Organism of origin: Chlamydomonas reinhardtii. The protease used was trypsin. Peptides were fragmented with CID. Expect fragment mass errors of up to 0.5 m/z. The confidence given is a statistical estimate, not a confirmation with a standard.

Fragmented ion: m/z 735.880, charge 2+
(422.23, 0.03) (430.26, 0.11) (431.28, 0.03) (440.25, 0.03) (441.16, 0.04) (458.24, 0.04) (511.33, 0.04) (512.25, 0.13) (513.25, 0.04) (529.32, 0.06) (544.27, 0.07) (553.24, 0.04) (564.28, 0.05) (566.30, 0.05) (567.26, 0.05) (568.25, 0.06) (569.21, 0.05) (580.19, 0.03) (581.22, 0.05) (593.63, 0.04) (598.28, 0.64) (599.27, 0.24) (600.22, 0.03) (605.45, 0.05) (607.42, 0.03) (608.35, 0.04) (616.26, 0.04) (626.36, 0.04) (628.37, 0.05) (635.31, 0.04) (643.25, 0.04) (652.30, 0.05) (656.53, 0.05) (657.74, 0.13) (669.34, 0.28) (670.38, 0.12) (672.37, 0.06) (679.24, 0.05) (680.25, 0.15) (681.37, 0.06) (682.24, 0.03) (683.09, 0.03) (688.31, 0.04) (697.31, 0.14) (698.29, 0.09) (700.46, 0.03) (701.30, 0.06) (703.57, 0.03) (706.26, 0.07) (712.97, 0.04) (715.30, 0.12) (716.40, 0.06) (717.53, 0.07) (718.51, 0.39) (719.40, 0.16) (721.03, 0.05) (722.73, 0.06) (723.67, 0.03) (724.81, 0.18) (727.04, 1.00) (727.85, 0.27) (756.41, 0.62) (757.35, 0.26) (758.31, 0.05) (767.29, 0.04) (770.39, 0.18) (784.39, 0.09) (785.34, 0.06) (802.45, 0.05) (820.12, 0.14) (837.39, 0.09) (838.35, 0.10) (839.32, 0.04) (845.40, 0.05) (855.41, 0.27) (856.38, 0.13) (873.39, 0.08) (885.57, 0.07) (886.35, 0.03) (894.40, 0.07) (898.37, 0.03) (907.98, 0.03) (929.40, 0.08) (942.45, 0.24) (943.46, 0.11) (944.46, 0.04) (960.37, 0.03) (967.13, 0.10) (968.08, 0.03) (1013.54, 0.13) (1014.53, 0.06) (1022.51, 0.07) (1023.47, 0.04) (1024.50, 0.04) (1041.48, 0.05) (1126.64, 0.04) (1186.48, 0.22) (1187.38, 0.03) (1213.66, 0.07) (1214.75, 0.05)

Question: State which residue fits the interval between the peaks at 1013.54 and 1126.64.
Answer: The spacing comes out at 113.10. That corresponds to leucine or isoleucine (L/I), residue mass 113.08.

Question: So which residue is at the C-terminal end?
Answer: Arginine, written R.

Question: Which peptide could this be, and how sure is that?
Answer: QESLASVSAPAPASR
ID confidence: firm

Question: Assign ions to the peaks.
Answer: {"y4": 430.26, "y6": 598.28, "y7": 669.34, "y8": 756.41, "y10": 942.45, "y11": 1013.54, "y12": 1126.64, "y13": 1213.66, "b4": 458.24, "b5": 529.32, "b6": 616.26, "b7": 715.30, "b8": 802.45, "b9": 873.39, "b11": 1041.48, "y6-NH3": 581.22, "y7-NH3": 652.30, "y9-H2O": 837.39, "b4-H2O": 440.25, "b4-NH3": 441.16, "b5-NH3": 512.25, "b7-H2O": 697.31, "b8-H2O": 784.39, "b11-NH3": 1024.50, "y9 or b9-H2O": 855.41, "p-H2O++": 727.04, "y4 isotope": 431.28, "b5-NH3 isotope": 513.25, "y7 isotope": 670.38, "b7 isotope": 716.40, "y8 isotope": 757.35, "y10 isotope": 943.46, "y11 isotope": 1014.53, "y13 isotope": 1214.75}

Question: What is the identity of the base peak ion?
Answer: The signal at m/z 727.04 corresponds to p-H2O++, namely the whole peptide after loss of water.

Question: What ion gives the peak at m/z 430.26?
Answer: The ion at m/z 430.26 is y4, corresponding to the last 4 residues (PASR), charge 1+.

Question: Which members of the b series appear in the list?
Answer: b4, b5, b6, b7, b8, b9 and b11.

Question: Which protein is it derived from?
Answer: Uncharacterized protein (CHLRE_16g682850v5, A0A2K3CUY1), residues 546 to 560.